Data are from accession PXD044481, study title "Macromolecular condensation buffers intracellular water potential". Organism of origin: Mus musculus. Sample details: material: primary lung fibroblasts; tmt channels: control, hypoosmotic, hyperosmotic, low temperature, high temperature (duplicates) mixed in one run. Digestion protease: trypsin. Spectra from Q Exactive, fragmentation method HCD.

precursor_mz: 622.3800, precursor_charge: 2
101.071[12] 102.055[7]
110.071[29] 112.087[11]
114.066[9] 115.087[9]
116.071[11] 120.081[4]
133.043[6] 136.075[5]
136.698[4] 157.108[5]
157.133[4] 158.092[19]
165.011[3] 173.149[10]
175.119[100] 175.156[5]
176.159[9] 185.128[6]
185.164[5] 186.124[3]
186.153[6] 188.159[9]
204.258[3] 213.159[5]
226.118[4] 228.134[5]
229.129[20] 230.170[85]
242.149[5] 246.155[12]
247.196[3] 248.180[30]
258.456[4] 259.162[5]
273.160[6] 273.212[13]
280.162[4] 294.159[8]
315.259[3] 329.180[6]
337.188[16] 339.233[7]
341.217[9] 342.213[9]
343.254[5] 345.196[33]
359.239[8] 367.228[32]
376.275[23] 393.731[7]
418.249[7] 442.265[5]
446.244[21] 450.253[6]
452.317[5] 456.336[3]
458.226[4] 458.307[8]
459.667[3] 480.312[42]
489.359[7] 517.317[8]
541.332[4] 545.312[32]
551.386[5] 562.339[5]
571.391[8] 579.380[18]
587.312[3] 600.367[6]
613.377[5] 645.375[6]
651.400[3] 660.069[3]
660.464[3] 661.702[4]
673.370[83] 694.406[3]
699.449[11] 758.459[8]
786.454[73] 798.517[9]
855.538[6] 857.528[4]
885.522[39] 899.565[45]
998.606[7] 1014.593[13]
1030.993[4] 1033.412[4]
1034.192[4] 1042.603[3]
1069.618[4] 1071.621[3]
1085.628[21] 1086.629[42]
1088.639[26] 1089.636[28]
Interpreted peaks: 175.119: y1 +R, 246.155: y2 +A, 359.239: y3 +I, 458.307: y4 +V, 571.391: y5 +L, 699.449: y6 +Q, 798.517: y7 +V, 899.565: y8 +T, 345.196: b1 +[+229.1629]-D, 446.244: b2 +T, 545.312: b3 +V, 673.370: b4 +Q, 786.454: b5 +L, 885.522: b6 +V, 998.606: b7 +I, 157.108: y1-H2O, 158.092: y1-NH3, 229.129: y2-NH3, 342.213: y3-NH3, 418.249: a2, 517.317: a3, 645.375: a4, 758.459: a5, 857.528: a6, 613.377: parent-H2O++, 157.133: IA-CO internal, 185.128: IA internal, 185.164: LV-CO internal, 213.159: LV internal, 228.134: VQ internal, 242.149: QL internal, 329.180: TVQ internal, 341.217: VQL internal, 442.265: TVQL internal, 101.071: imm(Q), 112.087: imm(R-NH3), 230.170: tag ion
Peptide candidates: {"[+229.1629]-DTVQLVIAR": "99%"}
Matched intensity: 56%
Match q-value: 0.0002
From protein: Multiple PDZ domain protein (Mpdz, Q8VBX6)
Protein positions: 215-223
Observed mass: 1242.745 Da